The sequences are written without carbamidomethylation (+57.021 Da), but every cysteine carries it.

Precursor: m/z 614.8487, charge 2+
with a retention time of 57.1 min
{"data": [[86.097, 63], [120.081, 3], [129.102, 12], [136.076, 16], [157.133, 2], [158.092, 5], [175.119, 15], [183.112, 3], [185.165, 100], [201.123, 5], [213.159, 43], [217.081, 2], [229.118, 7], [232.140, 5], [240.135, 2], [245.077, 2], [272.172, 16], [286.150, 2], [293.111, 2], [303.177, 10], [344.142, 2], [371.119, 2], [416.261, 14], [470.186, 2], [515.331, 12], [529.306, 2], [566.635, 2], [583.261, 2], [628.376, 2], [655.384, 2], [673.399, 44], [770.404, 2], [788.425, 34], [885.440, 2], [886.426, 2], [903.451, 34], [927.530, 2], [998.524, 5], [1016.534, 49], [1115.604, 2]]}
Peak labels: 175.119 y1 +R | 232.140 y2 +G | 303.177 y3 +A | 416.261 y4 +I | 515.331 y5 +V | 673.399 y7 +GT | 788.425 y8 +D | 903.451 y9 +D | 1016.534 y10 +L | 1115.604 y11 +V | 213.159 b2 +LV | 158.092 y1-NH3 | 286.150 y3-NH3 | 655.384 y7-H2O | 885.440 y9-H2O | 886.426 y9-NH3 | 998.524 y10-H2O | 185.165 a2 | 183.112 internal TV-H2O | 201.123 internal TV | 229.118 internal LD | 344.142 internal LDD | 86.097 immonium L/I
Top candidate: LVLDDGTVIAGR
ID confidence: confident, 99%
PTMs: none; Elemental formula: C53H93N15O18; Mass error: +0.4 ppm; Share of listed intensity explained: 86%; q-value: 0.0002; Observed mass: 1227.683 Da

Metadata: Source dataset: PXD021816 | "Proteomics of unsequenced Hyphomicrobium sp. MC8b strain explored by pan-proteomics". Organism of origin: Hyphomicrobium sp. MC8b. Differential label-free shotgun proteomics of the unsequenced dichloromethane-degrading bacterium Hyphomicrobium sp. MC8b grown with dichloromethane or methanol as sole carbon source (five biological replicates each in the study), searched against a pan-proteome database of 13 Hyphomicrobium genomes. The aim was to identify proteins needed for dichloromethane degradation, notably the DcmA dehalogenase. The sample: strain: MC8b; material: cells; medium: mineral minimal medium; time: exponential phase; genome: PRJEB40967. The proteins were cleaved with trypsin. Spectra were acquired on Q Exactive HF.